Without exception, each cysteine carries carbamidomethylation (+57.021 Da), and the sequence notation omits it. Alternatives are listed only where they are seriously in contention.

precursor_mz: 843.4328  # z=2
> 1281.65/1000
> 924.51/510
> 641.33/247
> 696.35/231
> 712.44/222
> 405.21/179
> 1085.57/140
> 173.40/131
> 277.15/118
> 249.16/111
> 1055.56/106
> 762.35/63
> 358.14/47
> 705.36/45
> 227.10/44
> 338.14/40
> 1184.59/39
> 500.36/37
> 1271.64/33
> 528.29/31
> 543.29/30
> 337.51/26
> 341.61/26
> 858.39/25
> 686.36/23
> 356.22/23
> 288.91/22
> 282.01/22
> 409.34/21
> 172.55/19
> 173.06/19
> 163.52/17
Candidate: LYQPEMPDPDLVIR 99%
Formula: C76H120N18O23S; Precursor mass error: +1.0 ppm; Backbone bonds with an ion: 7 of 13; Protein: Isoprenyl transferase (FEAC_22620, A0A0D8FRS3); Location: 171-184; Precursor neutral mass: 1684.851 Da; Specificity: one end was not made by the enzyme
What each peak is: 227.10 (int(PE)); 249.16 (a2+); 277.15 (b2+); 358.14 (int(PEM)); 405.21 (b3+); 500.36 (y4+); 528.29 (y9++); 641.33 (y11++); 696.35 (y12-H2O++); 705.36 (y12++); 712.44 (y6+); 762.35 (b6+); 924.51 (y8+); 1055.56 (y9+); 1184.59 (y10+); 1281.65 (y11+)

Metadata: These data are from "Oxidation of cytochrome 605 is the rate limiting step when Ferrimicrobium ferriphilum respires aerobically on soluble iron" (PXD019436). Sample organism: Ferrimicrobium acidiphilum DSM 19497. Conditions of this sample: strain: DSM 19497; material: cells. Digestion was done with trypsin. Run on Orbitrap Fusion, fragmented with HCD.